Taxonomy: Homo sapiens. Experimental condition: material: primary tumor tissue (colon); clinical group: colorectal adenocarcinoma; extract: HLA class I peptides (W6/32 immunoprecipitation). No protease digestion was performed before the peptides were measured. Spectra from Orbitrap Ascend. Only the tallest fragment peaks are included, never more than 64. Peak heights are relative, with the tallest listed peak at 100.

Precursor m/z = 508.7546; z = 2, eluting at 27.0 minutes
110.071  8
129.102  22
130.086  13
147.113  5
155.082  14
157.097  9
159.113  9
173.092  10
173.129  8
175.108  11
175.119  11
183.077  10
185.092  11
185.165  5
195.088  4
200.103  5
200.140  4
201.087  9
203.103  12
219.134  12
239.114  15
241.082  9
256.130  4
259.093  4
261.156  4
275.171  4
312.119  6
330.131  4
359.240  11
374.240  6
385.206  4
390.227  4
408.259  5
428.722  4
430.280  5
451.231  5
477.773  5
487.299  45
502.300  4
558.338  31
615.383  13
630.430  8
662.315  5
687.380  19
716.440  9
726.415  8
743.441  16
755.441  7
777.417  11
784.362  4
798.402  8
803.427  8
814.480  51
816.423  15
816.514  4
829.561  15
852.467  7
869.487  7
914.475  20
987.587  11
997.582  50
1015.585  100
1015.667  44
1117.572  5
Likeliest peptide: EAEEAGAALR
Estimated probability: 99%
Modifications: none
Molecular formula: C41H69N13O17
Bonds covered: 7 of 9
Protein match: Arf-GAP with coiled-coil, ANK repeat and PH domain-containing protein 1 (ACAP1, Q15027)
Position in protein: 151-160
Protein's organism: Homo sapiens
Neutral mass: 1015.495 Da
Order not fixed by the main ion series: E1-A2, A8-L9
Annotated peaks: a_2 = 173.09, y_1 = 175.12, b_2-H2O = 183.08, AGA internal = 200.10, b_2 = 201.09, b_3-H2O = 312.12, b_3 = 330.13, y_3 = 359.24, y_4 = 430.28, y_5 = 487.30, y_6 = 558.34, y_7 = 687.38, y_8 = 816.42
Likely interfering peptide: TTAQLQVQK, charge 2, m/z 508.79; its peaks: y_1 = 147.11, b_2 = 203.10, y_2 = 275.17, y_3 = 374.24, y_4 = 502.30, y_5 = 615.38, y_6 = 743.44, y_7 = 814.48